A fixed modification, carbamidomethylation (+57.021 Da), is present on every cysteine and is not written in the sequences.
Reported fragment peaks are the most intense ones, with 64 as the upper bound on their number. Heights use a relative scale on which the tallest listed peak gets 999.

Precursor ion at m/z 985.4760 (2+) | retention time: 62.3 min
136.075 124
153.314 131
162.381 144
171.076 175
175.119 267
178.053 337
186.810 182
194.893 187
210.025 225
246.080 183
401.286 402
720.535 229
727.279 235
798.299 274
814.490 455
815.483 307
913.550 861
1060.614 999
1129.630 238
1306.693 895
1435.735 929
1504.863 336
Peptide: SSCSLEDMFVLNADILR [good]
Chemical formula: C83H136N22O29S2
Theoretical neutral mass: 1968.9285 Da
Precursor mass error: +4.5 ppm
Bond coverage: 7 of 16
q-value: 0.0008
Observed mass: 1968.937 Da
Annotated peaks:
y1 175.119
y3 401.286
y7 814.490
y8 913.550
y9 1060.614
y11 1306.693
y12 1435.735

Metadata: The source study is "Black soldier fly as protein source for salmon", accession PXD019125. Sampled organism(s): Salmo salar. Sample conditions: material: skin mucus; time: 7 weeks of feeding. Proteolysis was carried out with trypsin. Note that the data were acquired on Q Exactive with HCD fragmentation.